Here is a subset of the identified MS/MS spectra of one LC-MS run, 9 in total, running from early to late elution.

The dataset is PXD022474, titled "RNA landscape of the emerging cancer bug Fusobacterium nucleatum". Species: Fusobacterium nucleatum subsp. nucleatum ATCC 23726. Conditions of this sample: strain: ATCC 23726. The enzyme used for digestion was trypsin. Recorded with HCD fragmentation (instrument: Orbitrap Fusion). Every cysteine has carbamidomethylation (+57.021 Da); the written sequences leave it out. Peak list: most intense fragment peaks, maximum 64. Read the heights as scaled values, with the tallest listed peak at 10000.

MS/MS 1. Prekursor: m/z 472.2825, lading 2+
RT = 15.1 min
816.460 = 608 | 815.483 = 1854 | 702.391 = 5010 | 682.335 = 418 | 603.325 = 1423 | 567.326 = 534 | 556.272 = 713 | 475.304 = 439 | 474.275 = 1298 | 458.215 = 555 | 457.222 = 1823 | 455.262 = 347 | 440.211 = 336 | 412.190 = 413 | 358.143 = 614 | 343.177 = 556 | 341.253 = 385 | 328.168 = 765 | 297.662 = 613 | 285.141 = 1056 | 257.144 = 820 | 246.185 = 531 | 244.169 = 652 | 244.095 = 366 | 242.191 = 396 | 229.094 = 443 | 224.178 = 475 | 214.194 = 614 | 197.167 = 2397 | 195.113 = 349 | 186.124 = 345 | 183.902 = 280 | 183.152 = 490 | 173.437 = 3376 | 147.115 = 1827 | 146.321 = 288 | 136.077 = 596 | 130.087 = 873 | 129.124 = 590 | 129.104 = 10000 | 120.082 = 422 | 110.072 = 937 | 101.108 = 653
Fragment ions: y1 +K 147.115; y2 +V 246.185; y4 +NN 474.275; y5 +E 603.325; y6 +V 702.391; y7 +I 815.483; b2 +KI 242.191; y1-H2O 129.104; y1-NH3 130.087; b2-H2O 224.178; b5-NH3 567.326; a1 101.108; a2 214.194; internal NNV 328.168; internal ENN 358.143
Candidate: KIVENNVK - secure, 99%
Chemical formula: C41H74N12O13
Precursor mass error: +0.7 ppm

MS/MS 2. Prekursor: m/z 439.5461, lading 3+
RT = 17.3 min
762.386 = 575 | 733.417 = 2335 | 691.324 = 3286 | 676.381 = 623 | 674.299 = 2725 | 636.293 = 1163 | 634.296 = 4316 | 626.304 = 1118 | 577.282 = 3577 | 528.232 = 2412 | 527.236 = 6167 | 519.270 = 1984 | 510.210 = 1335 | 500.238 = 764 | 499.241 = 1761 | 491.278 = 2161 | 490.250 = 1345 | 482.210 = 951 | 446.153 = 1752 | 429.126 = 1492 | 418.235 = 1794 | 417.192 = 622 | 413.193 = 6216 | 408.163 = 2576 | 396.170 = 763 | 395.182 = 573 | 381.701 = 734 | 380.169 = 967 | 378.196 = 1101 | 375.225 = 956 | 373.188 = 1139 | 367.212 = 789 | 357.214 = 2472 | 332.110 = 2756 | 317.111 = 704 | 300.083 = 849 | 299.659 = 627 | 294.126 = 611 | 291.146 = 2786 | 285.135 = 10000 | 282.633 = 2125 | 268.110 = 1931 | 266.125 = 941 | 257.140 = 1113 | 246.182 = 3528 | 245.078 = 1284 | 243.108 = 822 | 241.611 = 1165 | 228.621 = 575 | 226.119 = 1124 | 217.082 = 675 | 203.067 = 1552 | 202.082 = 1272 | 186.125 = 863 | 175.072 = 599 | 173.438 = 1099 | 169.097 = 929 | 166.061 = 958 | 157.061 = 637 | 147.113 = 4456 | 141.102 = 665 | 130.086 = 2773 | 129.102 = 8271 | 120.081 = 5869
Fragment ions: y1 +K 147.113; y2 +V 246.182; y3 +E 375.225; y4 +D 490.250; y5 +S 577.282; y6 +N 691.324; b2 +FH 285.135; b3 +Q 413.193; b4 +N 527.236; b5 +V 626.304; y1-H2O 129.102; y1-NH3 130.086; y3-H2O 357.214; y6-NH3 674.299; b3-H2O 395.182; b3-NH3 396.170; b4-NH3 510.210; a2 257.140; a4 499.241; internal SD-CO 175.072; internal NS 202.082; internal SD 203.067; internal DE-CO 217.082; internal QN 243.108; internal DE 245.078; internal HQ 266.125; internal NSD 317.111; internal SDE 332.110; internal HQN 380.169; internal NSDE 446.153; imm(F) 120.081
Candidate: FHQNVNSDEVK - secure, 99%
Chemical formula: C56H85N17O20
Precursor mass error: +0.6 ppm

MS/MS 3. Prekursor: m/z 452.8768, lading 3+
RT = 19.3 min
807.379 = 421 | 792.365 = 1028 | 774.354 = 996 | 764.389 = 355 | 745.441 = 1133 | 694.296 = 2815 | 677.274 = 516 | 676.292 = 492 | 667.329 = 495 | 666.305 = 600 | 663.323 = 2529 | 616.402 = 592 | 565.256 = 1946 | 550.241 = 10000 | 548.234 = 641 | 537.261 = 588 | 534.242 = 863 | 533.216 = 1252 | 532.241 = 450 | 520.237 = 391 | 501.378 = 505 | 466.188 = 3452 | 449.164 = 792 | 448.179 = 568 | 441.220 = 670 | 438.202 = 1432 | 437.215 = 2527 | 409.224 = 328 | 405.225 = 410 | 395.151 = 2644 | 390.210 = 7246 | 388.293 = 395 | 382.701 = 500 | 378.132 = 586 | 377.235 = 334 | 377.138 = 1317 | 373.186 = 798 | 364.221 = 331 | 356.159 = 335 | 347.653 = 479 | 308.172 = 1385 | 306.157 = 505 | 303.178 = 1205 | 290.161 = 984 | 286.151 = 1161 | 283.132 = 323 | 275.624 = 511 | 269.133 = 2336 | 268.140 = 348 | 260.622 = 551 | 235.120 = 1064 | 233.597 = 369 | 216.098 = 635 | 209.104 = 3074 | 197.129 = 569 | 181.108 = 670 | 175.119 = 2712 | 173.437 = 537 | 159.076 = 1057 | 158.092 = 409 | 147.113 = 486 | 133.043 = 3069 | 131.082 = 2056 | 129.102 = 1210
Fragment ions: y1 +R 175.119; y2 +Q 303.178; y3 +S 390.210; y4 +C 550.241; y4^2+ 275.624; y5 +L 663.323; y6 +E 792.365; b3 +CPH 395.151; b4 +A 466.188; b4^2+ 233.597; b5 +V 565.256; b5^2+ 283.132; b6 +E 694.296; b6^2+ 347.653; b7 +L 807.379; y1-NH3 158.092; y2-NH3 286.151; y3-NH3 373.186; y4-NH3 533.216; y6-H2O 774.354; y7-H2O^2+ 437.215; b3-H2O 377.138; b4-H2O 448.179; b6-H2O 676.292; a1 133.043; a5 537.261; a6 666.305; internal HA-CO 181.108; internal HA 209.104; internal SQ 216.098; internal PH 235.120; internal PHA 306.157; internal HAV 308.172; internal PHAV 405.225
Candidate: CPHAVELCSQR - secure, 99%
Chemical formula: C54H89N19O18S2
Precursor mass error: +0.8 ppm

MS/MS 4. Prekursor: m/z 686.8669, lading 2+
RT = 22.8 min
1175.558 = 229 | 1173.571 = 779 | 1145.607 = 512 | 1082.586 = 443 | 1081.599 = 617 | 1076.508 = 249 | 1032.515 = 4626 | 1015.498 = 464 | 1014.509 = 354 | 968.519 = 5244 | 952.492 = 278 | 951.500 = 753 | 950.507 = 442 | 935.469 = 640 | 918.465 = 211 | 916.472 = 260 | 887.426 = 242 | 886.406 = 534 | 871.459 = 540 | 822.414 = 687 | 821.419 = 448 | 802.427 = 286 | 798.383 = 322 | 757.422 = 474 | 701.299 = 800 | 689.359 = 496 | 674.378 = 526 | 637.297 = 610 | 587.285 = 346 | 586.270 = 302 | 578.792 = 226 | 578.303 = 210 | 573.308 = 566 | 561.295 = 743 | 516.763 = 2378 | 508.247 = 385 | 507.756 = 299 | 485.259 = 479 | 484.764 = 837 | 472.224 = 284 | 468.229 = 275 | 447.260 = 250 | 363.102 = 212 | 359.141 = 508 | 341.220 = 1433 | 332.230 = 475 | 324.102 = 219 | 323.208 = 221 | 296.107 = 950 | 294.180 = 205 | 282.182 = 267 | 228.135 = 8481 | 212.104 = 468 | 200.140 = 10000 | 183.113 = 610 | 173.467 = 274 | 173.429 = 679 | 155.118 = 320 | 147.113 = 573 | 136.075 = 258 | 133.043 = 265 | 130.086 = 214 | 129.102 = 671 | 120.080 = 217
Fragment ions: y1 +K 147.113; y3 +GK 332.230; y4 +D 447.260; y5 +N 561.295; y6 +L 674.378; y7 +M[Oxidation] 821.419; y8 +N 935.469; y8^2+ 468.229; y9 +P 1032.515; y9^2+ 516.763; y10 +I 1145.607; y10^2+ 573.308; b2 +NI 228.135; b3 +I 341.220; y1-H2O 129.102; y1-NH3 130.086; y7-CH4SO 757.422; y9-CH4SO 968.519; y9-H2O 1014.509; y9-NH3 1015.498; y9-CH4SO^2+ 484.764; y9-H2O^2+ 507.756; y9-NH3^2+ 508.247; y10-CH4SO 1081.599; b3-H2O 323.208; a2 200.140; internal PN 212.104; internal PNM[Oxidation] 359.141; internal IPNM[Oxidation] 472.224; internal PNM[Oxidation]LN 586.270; internal PNM[Oxidation]LND 701.299
Candidate: NIIPNM[Oxidation]LNDGKK - secure, 99%
Chemical formula: C58H101N17O19S
Precursor mass error: +0.9 ppm

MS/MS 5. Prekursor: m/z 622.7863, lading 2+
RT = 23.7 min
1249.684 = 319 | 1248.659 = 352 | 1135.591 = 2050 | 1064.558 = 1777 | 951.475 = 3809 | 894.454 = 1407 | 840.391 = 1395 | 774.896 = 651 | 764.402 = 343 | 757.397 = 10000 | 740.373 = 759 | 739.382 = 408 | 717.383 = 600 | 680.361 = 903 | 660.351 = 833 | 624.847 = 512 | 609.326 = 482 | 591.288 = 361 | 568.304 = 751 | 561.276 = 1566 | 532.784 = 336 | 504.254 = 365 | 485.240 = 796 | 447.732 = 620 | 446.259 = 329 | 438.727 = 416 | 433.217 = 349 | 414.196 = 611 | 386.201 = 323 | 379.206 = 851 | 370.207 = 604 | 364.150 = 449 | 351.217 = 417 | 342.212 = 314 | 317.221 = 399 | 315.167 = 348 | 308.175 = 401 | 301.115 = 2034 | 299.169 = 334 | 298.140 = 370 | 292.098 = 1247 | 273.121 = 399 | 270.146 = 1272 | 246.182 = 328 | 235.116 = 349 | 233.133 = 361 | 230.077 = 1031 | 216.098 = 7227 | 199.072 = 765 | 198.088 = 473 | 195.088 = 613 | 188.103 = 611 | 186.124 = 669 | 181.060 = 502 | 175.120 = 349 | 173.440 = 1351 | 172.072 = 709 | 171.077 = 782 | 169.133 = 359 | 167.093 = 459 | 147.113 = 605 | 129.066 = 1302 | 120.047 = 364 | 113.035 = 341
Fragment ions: y1 +K 147.113; y2 +V 246.182; y3 +A 317.221; y4 +E 446.259; y5 +Y 609.326; y6 +A 680.361; y7 +C 840.391; b3 +SGM[Oxidation] 292.098
Candidate: SGM[Oxidation]LCAYEAVK - probable, 90%
Chemical formula: C52H85N13O18S2
Precursor mass error: +0.3 ppm
Probably mixed in: TNVNGGAIALGHPVGASGNR/3 at m/z 621.33, with y1 175.120; b2 216.098; b3 315.167; y4 433.217; y5 504.254; y6 561.276; y8 757.397; y9 894.454; y10 951.475; y11 1064.558; y12 1135.591

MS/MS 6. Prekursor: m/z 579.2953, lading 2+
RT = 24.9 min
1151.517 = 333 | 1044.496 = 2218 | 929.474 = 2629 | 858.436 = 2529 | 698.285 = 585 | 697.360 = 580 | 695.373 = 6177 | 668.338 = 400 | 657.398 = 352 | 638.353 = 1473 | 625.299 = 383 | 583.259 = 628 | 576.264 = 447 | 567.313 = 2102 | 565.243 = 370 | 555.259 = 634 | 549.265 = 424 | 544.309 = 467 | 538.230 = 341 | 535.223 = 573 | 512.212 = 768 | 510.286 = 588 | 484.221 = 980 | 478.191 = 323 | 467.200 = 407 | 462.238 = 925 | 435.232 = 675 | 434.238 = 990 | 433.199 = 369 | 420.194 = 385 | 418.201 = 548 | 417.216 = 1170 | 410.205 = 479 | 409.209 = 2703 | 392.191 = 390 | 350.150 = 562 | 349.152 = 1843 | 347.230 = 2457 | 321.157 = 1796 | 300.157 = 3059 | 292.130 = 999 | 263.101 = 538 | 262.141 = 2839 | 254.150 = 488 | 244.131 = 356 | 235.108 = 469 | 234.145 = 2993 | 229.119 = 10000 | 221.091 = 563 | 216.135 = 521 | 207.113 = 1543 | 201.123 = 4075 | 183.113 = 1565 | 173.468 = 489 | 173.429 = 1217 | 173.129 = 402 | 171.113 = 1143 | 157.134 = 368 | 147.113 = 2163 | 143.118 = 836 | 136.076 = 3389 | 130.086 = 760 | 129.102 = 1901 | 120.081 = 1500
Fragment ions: y1 +K 147.113; y2 +S 234.145; y3 +I 347.230; y5 +GY 567.313; y6 +A 638.353; y7 +G 695.373; y8 +Y 858.436; y9 +A 929.474; y10 +D 1044.496; b2 +ID 229.119; b3 +A 300.157; y1-H2O 129.102; y1-NH3 130.086; y2-H2O 216.135; a2 201.123; internal AY-CO 207.113; internal YG 221.091; internal AY 235.108; internal AYG 292.130; internal YGAG 349.152; imm(Y) 136.076
Candidate: IDAYGAGYISK - secure, 99%
Chemical formula: C53H80N12O17
Precursor mass error: -0.3 ppm

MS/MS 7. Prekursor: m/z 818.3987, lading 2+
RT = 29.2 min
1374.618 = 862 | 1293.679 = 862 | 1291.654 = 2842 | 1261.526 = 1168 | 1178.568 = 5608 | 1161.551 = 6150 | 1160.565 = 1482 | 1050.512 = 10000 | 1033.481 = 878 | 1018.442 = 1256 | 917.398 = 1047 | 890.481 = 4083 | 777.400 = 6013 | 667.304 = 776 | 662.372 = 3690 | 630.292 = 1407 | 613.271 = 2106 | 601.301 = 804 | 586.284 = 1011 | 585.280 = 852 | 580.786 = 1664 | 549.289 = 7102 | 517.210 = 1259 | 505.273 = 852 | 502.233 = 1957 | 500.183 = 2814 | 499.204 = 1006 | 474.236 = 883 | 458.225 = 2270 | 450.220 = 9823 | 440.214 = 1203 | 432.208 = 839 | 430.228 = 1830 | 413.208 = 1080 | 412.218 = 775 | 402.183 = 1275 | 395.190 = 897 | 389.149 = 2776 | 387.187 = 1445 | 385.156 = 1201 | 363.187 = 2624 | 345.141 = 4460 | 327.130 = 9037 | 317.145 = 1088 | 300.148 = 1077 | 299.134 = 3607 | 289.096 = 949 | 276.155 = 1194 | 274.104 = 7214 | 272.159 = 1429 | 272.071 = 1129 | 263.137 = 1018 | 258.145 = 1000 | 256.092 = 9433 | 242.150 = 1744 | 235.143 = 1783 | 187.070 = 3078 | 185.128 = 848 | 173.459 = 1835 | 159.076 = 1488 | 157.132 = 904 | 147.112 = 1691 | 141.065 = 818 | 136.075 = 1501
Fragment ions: y1 +K 147.112; y2 +E 276.155; y3 +S 363.187; y4 +S 450.220; y5 +V 549.289; y6 +I 662.372; y7 +D 777.400; y8 +I 890.481; y9 +C 1050.512; y10 +Q 1178.568; y11 +L 1291.654; b2 +AD 187.070; b3 +S 274.104; b4 +A 345.141; b5 +L 458.225; b6 +Q 586.284; y2-H2O 258.145; y4-H2O 432.208; y9-NH3 1033.481; y10-H2O 1160.565; y10-NH3 1161.551; y10-H2O^2+ 580.786; b3-H2O 256.092; b4-H2O 327.130; b5-H2O 440.214; a2 159.076; a4 317.145; a5 430.228; internal AL-CO 157.132; internal AL 185.128; internal LQ 242.150; internal SAL 272.159; internal QC 289.096; internal DSAL 387.187; internal CID 389.149; internal LQC 402.183; internal CIDI 502.233; internal QCID 517.210
Candidate: ADSALQCIDIVSSEK - secure, 99%
Chemical formula: C67H114N18O27S
Precursor mass error: +0.4 ppm

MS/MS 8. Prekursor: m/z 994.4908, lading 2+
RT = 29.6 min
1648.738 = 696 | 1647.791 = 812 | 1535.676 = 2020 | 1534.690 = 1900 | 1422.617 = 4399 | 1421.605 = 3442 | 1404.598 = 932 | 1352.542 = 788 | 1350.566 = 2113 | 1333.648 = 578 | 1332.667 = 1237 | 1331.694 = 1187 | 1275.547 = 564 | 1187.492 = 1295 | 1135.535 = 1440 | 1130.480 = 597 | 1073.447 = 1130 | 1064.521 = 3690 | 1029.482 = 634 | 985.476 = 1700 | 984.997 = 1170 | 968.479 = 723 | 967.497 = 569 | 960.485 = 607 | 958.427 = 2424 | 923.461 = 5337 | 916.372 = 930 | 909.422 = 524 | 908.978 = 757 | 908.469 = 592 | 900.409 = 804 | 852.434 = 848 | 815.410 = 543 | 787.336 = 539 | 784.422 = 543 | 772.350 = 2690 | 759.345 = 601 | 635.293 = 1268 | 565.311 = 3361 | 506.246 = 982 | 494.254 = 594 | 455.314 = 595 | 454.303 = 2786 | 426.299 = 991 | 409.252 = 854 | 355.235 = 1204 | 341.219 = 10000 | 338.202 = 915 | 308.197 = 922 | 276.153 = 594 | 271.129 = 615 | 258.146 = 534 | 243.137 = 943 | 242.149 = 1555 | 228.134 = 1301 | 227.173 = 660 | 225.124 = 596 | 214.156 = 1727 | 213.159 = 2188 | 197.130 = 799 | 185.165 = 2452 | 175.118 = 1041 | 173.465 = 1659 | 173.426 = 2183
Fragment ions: y2 +EK 276.153; y4 +TE 506.246; y5 +E 635.293; y6 +H 772.350; y7 +W 958.427; y8 +D 1073.447; y9 +N 1187.492; y10 +Y 1350.566; y11 +A 1421.605; y12 +I 1534.690; y13 +L 1647.791; b2 +LV 213.159; b3 +Q 341.219; b4 +L 454.303; y2-H2O 258.146; y11-NH3 1404.598; y12-NH3^2+ 759.345; a2 185.165; p-H2O^2+ 985.476; internal QL-CO 214.156; internal VQ 228.134; internal QL 242.149; internal QLI 355.235; y11 13C 1422.617
Candidate: LVQLIAYNDWHETEEK - secure, 99%
Chemical formula: C90H134N22O29
Precursor mass error: -0.8 ppm

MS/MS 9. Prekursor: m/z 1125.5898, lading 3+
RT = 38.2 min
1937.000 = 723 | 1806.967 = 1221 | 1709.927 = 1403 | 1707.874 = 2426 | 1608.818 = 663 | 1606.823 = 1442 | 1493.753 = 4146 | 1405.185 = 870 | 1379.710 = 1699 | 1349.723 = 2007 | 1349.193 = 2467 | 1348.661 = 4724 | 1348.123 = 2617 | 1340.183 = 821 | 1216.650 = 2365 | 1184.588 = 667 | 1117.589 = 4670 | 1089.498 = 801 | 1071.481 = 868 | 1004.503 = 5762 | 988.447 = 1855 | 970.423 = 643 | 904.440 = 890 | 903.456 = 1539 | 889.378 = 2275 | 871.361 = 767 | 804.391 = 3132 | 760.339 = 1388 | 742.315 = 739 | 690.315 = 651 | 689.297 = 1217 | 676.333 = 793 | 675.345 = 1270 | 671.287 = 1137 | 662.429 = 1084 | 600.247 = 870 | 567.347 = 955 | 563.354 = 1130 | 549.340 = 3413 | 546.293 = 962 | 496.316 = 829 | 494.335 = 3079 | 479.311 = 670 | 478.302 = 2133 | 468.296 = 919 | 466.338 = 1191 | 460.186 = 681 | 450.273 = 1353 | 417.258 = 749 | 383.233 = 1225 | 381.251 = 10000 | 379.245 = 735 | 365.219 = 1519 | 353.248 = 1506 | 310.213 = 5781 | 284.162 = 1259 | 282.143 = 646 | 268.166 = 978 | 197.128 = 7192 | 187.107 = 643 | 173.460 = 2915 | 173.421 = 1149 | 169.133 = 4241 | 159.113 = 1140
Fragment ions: y3 +NRK 417.258; y4 +E 546.293; y5 +E 675.345; y6 +E 804.391; y7 +V 903.456; y8 +T 1004.503; y9 +I 1117.589; y10 +V 1216.650; y11 +Y 1379.710; y12 +N 1493.753; y13 +I 1606.823; y14 +T 1707.874; y15 +V 1806.967; b2 +SV 187.107; b3 +P 284.162; b4 +V 383.233; b5 +I 496.316; b6 +A 567.347; b4-H2O 365.219; b5-H2O 478.302; b6-H2O 549.340; b7-H2O 662.429; a2 159.113; internal PVI 310.213; internal PVIA 381.251; internal PTTC 460.186; internal PVIAL 494.335
Candidate: SVPVIALPTTCGTAAEVTINYVITVEEENRK - secure, 99%
Chemical formula: C147H244N38O50S
Precursor mass error: +1.1 ppm